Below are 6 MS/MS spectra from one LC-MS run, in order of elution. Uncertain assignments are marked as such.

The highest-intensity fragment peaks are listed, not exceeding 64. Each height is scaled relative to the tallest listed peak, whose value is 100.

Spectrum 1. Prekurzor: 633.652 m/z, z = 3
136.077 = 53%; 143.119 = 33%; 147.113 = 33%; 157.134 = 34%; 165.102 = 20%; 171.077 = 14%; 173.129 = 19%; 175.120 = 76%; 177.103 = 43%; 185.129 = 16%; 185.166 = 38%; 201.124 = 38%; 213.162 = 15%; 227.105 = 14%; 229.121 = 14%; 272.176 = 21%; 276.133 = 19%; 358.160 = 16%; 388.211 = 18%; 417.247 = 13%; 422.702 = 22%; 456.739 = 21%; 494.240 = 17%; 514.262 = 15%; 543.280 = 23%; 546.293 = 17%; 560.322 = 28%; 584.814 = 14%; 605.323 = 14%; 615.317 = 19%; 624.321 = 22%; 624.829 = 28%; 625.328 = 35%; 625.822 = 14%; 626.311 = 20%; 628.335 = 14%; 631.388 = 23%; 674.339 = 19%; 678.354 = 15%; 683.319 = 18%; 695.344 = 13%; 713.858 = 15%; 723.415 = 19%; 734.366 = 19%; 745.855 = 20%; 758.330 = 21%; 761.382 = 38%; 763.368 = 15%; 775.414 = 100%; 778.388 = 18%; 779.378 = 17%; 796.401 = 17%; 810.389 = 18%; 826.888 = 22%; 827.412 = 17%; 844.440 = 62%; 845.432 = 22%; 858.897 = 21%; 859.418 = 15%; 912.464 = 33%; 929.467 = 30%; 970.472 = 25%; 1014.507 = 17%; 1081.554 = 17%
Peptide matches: {"IVYGH[+57.0215]LDDPASQEIER": "25%", "IVYGHLDD[+57.0215]PASQEIER": "5%", "IVYGHLD[+57.0215]DPASQEIER": "5%"}
These differ only in where the modification sits.
Precursor neutral mass: 1897.934 Da
Assignments under the best match:
136.077 = 53% (imm(Y)); 143.119 = 33% (?); 147.113 = 33% (?); 157.134 = 34% (?); 165.102 = 20% (?); 171.077 = 14% (?); 173.129 = 19% (?); 175.120 = 76% (y1); 177.103 = 43% (?); 185.129 = 16% (?); 185.166 = 38% (a2); 201.124 = 38% (?); 213.162 = 15% (b2); 227.105 = 14% (?); 229.121 = 14% (?); 272.176 = 21% (?); 276.133 = 19% (?); 358.160 = 16% (?); 388.211 = 18% (?); 417.247 = 13% (y3); 422.702 = 22% (?); 456.739 = 21% (?); 494.240 = 17% (?); 514.262 = 15% (?); 543.280 = 23% (?); 546.293 = 17% (y4); 560.322 = 28% (?); 584.814 = 14% (?); 605.323 = 14% (?); 615.317 = 19% (?); 624.321 = 22% (?); 624.829 = 28% (?); 625.328 = 35% (?); 625.822 = 14% (?); 626.311 = 20% (?); 628.335 = 14% (?); 631.388 = 23% (?); 674.339 = 19% (y5); 678.354 = 15% (?); 683.319 = 18% (?); 695.344 = 13% (?); 713.858 = 15% (?); 723.415 = 19% (?); 734.366 = 19% (?); 745.855 = 20% (?); 758.330 = 21% (?); 761.382 = 38% (y6); 763.368 = 15% (?); 775.414 = 100% (?); 778.388 = 18% (?); 779.378 = 17% (?); 796.401 = 17% (?); 810.389 = 18% (?); 826.888 = 22% (?); 827.412 = 17% (?); 844.440 = 62% (?); 845.432 = 22% (?); 858.897 = 21% (?); 859.418 = 15% (?); 912.464 = 33% (y8-NH3); 929.467 = 30% (y8); 970.472 = 25% (b8); 1014.507 = 17% (?); 1081.554 = 17% (?)

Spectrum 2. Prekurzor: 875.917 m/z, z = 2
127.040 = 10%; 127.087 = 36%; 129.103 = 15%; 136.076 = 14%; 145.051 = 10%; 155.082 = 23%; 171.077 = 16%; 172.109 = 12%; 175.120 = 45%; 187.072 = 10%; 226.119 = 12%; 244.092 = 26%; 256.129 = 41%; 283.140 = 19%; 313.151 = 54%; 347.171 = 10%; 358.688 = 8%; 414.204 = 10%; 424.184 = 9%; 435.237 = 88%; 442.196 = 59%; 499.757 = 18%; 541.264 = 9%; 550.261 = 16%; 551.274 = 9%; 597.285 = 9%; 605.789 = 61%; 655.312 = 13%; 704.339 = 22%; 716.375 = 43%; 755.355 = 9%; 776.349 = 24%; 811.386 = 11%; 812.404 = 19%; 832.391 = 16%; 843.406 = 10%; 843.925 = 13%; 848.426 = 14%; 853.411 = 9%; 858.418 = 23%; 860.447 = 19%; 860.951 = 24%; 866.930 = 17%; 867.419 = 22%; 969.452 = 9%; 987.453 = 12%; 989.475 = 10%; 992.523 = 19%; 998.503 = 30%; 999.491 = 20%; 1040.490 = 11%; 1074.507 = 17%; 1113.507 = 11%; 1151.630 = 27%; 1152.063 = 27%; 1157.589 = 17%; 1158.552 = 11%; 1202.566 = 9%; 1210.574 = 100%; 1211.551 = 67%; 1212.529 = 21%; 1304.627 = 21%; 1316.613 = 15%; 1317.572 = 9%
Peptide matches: {"[+27.9949]-GLGGEVPGSHQGPDPYR": "90%"}
Chemical formula: C75H111N23O26 | Bond coverage: 11 of 16 | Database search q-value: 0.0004 | Precursor neutral mass: 1749.819 Da
Assignments:
127.040 = 10% (?); 127.087 = 36% (?); 129.103 = 15% (?); 136.076 = 14% (imm(Y)); 145.051 = 10% (?); 155.082 = 23% (?); 171.077 = 16% (?); 172.109 = 12% (?); 175.120 = 45% (y1); 187.072 = 10% (?); 226.119 = 12% (?); 244.092 = 26% (int(GGE)); 256.129 = 41% (b3); 283.140 = 19% (int(QGP)); 313.151 = 54% (b4); 347.171 = 10% (?); 358.688 = 8% (?); 414.204 = 10% (?); 424.184 = 9% (b5-H2O); 435.237 = 88% (y3); 442.196 = 59% (b5); 499.757 = 18% (?); 541.264 = 9% (b6); 550.261 = 16% (y4); 551.274 = 9% (?); 597.285 = 9% (?); 605.789 = 61% (y11(2+)); 655.312 = 13% (y12(2+)); 704.339 = 22% (y6); 716.375 = 43% (?); 755.355 = 9% (?); 776.349 = 24% (?); 811.386 = 11% (?); 812.404 = 19% (?); 832.391 = 16% (y7); 843.406 = 10% (?); 843.925 = 13% (?); 848.426 = 14% (?); 853.411 = 9% (?); 858.418 = 23% (?); 860.447 = 19% (?); 860.951 = 24% (?); 866.930 = 17% (?); 867.419 = 22% (?); 969.452 = 9% (y8); 987.453 = 12% (?); 989.475 = 10% (?); 992.523 = 19% (?); 998.503 = 30% (?); 999.491 = 20% (?); 1040.490 = 11% (?); 1074.507 = 17% (?); 1113.507 = 11% (y10); 1151.630 = 27% (?); 1152.063 = 27% (?); 1157.589 = 17% (?); 1158.552 = 11% (?); 1202.566 = 9% (?); 1210.574 = 100% (y11); 1211.551 = 67% (?); 1212.529 = 21% (?); 1304.627 = 21% (?); 1316.613 = 15% (?); 1317.572 = 9% (?)

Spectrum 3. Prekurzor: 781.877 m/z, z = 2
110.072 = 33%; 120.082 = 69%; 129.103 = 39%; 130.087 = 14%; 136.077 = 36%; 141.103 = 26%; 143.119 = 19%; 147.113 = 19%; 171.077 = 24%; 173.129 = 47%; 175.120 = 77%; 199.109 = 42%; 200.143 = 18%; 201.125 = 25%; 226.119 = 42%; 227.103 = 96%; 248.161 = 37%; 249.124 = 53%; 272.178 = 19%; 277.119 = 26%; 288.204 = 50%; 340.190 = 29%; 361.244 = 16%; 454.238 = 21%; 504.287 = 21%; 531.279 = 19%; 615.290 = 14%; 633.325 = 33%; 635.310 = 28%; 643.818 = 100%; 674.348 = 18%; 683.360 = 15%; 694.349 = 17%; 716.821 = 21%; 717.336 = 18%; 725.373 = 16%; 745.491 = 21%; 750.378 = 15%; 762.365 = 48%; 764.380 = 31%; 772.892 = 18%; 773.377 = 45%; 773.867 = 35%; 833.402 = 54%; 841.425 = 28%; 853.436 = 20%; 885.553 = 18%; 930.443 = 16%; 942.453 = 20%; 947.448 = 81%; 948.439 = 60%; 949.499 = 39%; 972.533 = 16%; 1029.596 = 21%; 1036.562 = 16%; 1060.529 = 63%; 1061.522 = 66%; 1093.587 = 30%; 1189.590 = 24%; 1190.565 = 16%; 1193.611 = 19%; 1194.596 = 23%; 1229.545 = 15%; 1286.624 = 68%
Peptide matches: {"FEPQ[+0.9840]INAEESEIR": "80%", "FEPQIN[+0.9840]AEESEIR": "20%"}
These differ only in where the modification sits.
Precursor neutral mass: 1561.739 Da
Assignments under the best match:
110.072 = 33% (?); 120.082 = 69% (imm(F)); 129.103 = 39% (?); 130.087 = 14% (?); 136.077 = 36% (?); 141.103 = 26% (?); 143.119 = 19% (?); 147.113 = 19% (?); 171.077 = 24% (?); 173.129 = 47% (?); 175.120 = 77% (y1); 199.109 = 42% (?); 200.143 = 18% (?); 201.125 = 25% (?); 226.119 = 42% (?); 227.103 = 96% (?); 248.161 = 37% (?); 249.124 = 53% (a2); 272.178 = 19% (?); 277.119 = 26% (b2); 288.204 = 50% (y2); 340.190 = 29% (int(PQ[+0.9840]I)); 361.244 = 16% (?); 454.238 = 21% (?); 504.287 = 21% (y4); 531.279 = 19% (?); 615.290 = 14% (?); 633.325 = 33% (y5); 635.310 = 28% (y11-NH3(2+)); 643.818 = 100% (y11(2+)); 674.348 = 18% (?); 683.360 = 15% (?); 694.349 = 17% (?); 716.821 = 21% (?); 717.336 = 18% (?); 725.373 = 16% (?); 745.491 = 21% (?); 750.378 = 15% (?); 762.365 = 48% (y6); 764.380 = 31% (?); 772.892 = 18% (?); 773.377 = 45% (?); 773.867 = 35% (?); 833.402 = 54% (y7); 841.425 = 28% (?); 853.436 = 20% (?); 885.553 = 18% (?); 930.443 = 16% (?); 942.453 = 20% (?); 947.448 = 81% (y8); 948.439 = 60% (?); 949.499 = 39% (?); 972.533 = 16% (?); 1029.596 = 21% (?); 1036.562 = 16% (?); 1060.529 = 63% (y9); 1061.522 = 66% (?); 1093.587 = 30% (?); 1189.590 = 24% (y10); 1190.565 = 16% (?); 1193.611 = 19% (?); 1194.596 = 23% (?); 1229.545 = 15% (?); 1286.624 = 68% (y11)

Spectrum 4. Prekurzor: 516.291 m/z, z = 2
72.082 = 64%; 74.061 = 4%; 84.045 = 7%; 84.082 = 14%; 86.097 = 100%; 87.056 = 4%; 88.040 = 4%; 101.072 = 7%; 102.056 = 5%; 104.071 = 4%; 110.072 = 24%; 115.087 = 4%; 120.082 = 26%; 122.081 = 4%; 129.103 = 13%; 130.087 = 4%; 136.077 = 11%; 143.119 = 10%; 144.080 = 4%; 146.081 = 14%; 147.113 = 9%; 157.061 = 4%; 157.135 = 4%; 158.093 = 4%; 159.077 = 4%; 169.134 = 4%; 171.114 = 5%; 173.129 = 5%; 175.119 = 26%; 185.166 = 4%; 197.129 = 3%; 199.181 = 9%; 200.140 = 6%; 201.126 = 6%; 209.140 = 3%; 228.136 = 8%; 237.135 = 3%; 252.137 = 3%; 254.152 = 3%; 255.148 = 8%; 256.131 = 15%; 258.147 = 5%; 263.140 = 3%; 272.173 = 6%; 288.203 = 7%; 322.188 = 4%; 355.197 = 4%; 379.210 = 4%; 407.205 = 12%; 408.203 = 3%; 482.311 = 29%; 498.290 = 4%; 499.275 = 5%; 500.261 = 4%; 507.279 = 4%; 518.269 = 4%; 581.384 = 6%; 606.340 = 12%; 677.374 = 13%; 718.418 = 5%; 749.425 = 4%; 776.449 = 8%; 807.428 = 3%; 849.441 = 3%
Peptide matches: {"[+27.9949]-QVVAGLNFR": "90%"}
Chemical formula: C46H74N14O13 | Bond coverage: 6 of 8 | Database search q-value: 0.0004 | Precursor neutral mass: 1030.567 Da
Assignments:
72.082 = 64% (imm(V)); 74.061 = 4% (?); 84.045 = 7% (imm(Q-NH3)); 84.082 = 14% (?); 86.097 = 100% (imm(L/I)); 87.056 = 4% (imm(N)); 88.040 = 4% (?); 101.072 = 7% (imm(Q)); 102.056 = 5% (?); 104.071 = 4% (?); 110.072 = 24% (?); 115.087 = 4% (?); 120.082 = 26% (imm(F)); 122.081 = 4% (?); 129.103 = 13% (?); 130.087 = 4% (?); 136.077 = 11% (?); 143.119 = 10% (int(VA-CO)); 144.080 = 4% (?); 146.081 = 14% (?); 147.113 = 9% (?); 157.061 = 4% (b1); 157.135 = 4% (?); 158.093 = 4% (y1-NH3); 159.077 = 4% (?); 169.134 = 4% (?); 171.114 = 5% (int(VA)); 173.129 = 5% (?); 175.119 = 26% (y1); 185.166 = 4% (?); 197.129 = 3% (?); 199.181 = 9% (?); 200.140 = 6% (?); 201.126 = 6% (?); 209.140 = 3% (?); 228.136 = 8% (a2); 237.135 = 3% (?); 252.137 = 3% (?); 254.152 = 3% (?); 255.148 = 8% (?); 256.131 = 15% (b2); 258.147 = 5% (?); 263.140 = 3% (?); 272.173 = 6% (?); 288.203 = 7% (?); 322.188 = 4% (y2); 355.197 = 4% (b3); 379.210 = 4% (?); 407.205 = 12% (?); 408.203 = 3% (?); 482.311 = 29% (?); 498.290 = 4% (?); 499.275 = 5% (?); 500.261 = 4% (?); 507.279 = 4% (prec-H2O(2+)); 518.269 = 4% (?); 581.384 = 6% (?); 606.340 = 12% (y5); 677.374 = 13% (y6); 718.418 = 5% (?); 749.425 = 4% (?); 776.449 = 8% (y7); 807.428 = 3% (?); 849.441 = 3% (?)

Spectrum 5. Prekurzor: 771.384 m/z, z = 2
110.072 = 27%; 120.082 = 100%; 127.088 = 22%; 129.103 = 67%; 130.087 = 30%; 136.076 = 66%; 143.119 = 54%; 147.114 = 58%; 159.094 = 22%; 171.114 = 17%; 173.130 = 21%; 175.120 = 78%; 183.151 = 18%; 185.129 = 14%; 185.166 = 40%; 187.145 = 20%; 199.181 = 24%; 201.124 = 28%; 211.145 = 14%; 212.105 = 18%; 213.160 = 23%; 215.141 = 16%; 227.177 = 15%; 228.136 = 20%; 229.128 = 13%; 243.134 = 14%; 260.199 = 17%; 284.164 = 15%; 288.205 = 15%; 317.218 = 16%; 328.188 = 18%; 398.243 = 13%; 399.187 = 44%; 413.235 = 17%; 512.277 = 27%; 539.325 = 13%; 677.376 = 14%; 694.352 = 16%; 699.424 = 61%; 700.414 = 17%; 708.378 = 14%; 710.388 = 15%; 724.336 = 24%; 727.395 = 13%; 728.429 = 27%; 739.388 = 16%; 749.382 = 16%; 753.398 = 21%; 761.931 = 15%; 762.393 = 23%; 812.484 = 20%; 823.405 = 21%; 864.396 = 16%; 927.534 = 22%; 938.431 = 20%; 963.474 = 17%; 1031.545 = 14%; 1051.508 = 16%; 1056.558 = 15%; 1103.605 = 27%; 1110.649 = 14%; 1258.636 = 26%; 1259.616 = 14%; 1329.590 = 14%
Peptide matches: {"LVDYLDVGFDT[+27.9949]TR": "45%", "LVDYLDVGFDTT[+27.9949]R": "45%"}
These differ only in where the modification sits.
Precursor neutral mass: 1540.753 Da
Assignments under the best match:
110.072 = 27% (?); 120.082 = 100% (imm(F)); 127.088 = 22% (?); 129.103 = 67% (?); 130.087 = 30% (?); 136.076 = 66% (imm(Y)); 143.119 = 54% (?); 147.114 = 58% (?); 159.094 = 22% (?); 171.114 = 17% (?); 173.130 = 21% (?); 175.120 = 78% (y1); 183.151 = 18% (?); 185.129 = 14% (?); 185.166 = 40% (a2); 187.145 = 20% (?); 199.181 = 24% (?); 201.124 = 28% (?); 211.145 = 14% (?); 212.105 = 18% (?); 213.160 = 23% (b2); 215.141 = 16% (?); 227.177 = 15% (?); 228.136 = 20% (?); 229.128 = 13% (?); 243.134 = 14% (?); 260.199 = 17% (?); 284.164 = 15% (?); 288.205 = 15% (?); 317.218 = 16% (?); 328.188 = 18% (b3); 398.243 = 13% (?); 399.187 = 44% (?); 413.235 = 17% (?); 512.277 = 27% (?); 539.325 = 13% (?); 677.376 = 14% (?); 694.352 = 16% (?); 699.424 = 61% (?); 700.414 = 17% (?); 708.378 = 14% (?); 710.388 = 15% (?); 724.336 = 24% (y6); 727.395 = 13% (?); 728.429 = 27% (?); 739.388 = 16% (?); 749.382 = 16% (?); 753.398 = 21% (?); 761.931 = 15% (?); 762.393 = 23% (?); 812.484 = 20% (?); 823.405 = 21% (y7); 864.396 = 16% (?); 927.534 = 22% (?); 938.431 = 20% (y8); 963.474 = 17% (?); 1031.545 = 14% (?); 1051.508 = 16% (y9); 1056.558 = 15% (?); 1103.605 = 27% (?); 1110.649 = 14% (?); 1258.636 = 26% (?); 1259.616 = 14% (?); 1329.590 = 14% (y11)

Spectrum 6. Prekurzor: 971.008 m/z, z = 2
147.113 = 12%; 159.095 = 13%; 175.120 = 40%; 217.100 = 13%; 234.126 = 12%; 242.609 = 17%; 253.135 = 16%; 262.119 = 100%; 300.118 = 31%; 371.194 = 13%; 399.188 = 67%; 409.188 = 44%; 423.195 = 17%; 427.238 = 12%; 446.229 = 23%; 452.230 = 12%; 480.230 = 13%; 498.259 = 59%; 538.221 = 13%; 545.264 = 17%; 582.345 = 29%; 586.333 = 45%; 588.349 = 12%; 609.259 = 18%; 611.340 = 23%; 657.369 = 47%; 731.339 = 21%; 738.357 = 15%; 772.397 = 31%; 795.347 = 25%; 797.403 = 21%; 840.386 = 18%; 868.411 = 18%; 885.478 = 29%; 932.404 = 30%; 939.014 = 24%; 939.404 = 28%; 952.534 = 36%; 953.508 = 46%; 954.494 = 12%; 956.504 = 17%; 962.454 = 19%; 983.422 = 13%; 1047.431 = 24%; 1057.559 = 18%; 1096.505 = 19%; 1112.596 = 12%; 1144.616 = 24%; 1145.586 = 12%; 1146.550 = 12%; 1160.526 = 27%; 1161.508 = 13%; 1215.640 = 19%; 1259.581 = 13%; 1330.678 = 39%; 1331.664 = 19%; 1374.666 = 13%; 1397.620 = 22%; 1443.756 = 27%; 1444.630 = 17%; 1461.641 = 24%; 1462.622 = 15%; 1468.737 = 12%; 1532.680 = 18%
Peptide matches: {"[+27.9949]-SSPVVIDASTAIDAPSNLR": "90%"}
Chemical formula: C82H137N23O31 | Bond coverage: 13 of 18 | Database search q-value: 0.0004 | Precursor neutral mass: 1940.001 Da
Assignments:
147.113 = 12% (?); 159.095 = 13% (?); 175.120 = 40% (y1); 217.100 = 13% (?); 234.126 = 12% (?); 242.609 = 17% (?); 253.135 = 16% (?); 262.119 = 100% (?); 300.118 = 31% (b3); 371.194 = 13% (a4); 399.188 = 67% (b4); 409.188 = 44% (?); 423.195 = 17% (?); 427.238 = 12% (?); 446.229 = 23% (?); 452.230 = 12% (?); 480.230 = 13% (?); 498.259 = 59% (b5); 538.221 = 13% (?); 545.264 = 17% (?); 582.345 = 29% (?); 586.333 = 45% (y5); 588.349 = 12% (?); 609.259 = 18% (?); 611.340 = 23% (b6); 657.369 = 47% (y6); 731.339 = 21% (?); 738.357 = 15% (?); 772.397 = 31% (y7); 795.347 = 25% (?); 797.403 = 21% (b8); 840.386 = 18% (?); 868.411 = 18% (?); 885.478 = 29% (y8); 932.404 = 30% (?); 939.014 = 24% (?); 939.404 = 28% (?); 952.534 = 36% (?); 953.508 = 46% (?); 954.494 = 12% (?); 956.504 = 17% (y9); 962.454 = 19% (?); 983.422 = 13% (?); 1047.431 = 24% (?); 1057.559 = 18% (y10); 1096.505 = 19% (?); 1112.596 = 12% (?); 1144.616 = 24% (y11); 1145.586 = 12% (?); 1146.550 = 12% (?); 1160.526 = 27% (?); 1161.508 = 13% (?); 1215.640 = 19% (y12); 1259.581 = 13% (?); 1330.678 = 39% (y13); 1331.664 = 19% (?); 1374.666 = 13% (?); 1397.620 = 22% (?); 1443.756 = 27% (y14); 1444.630 = 17% (?); 1461.641 = 24% (?); 1462.622 = 15% (?); 1468.737 = 12% (?); 1532.680 = 18% (?)

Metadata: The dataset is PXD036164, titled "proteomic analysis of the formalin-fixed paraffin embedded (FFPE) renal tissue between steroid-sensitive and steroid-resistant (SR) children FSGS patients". This sample is of Homo sapiens origin. Pediatric focal segmental glomerulosclerosis patients were compared by steroid response to find proteins and pathways linked to steroid resistance. Formalin-fixed paraffin-embedded renal biopsies from steroid-sensitive and steroid-resistant patients were profiled by label-free LC-MS/MS proteomics. Recorded for this sample: material: kidney biopsy, formalin-fixed paraffin-embedded; clinical group: focal segmental glomerulosclerosis (children). Protease used: trypsin. The spectra come from Q Exactive HF, and fragmentation was by HCD.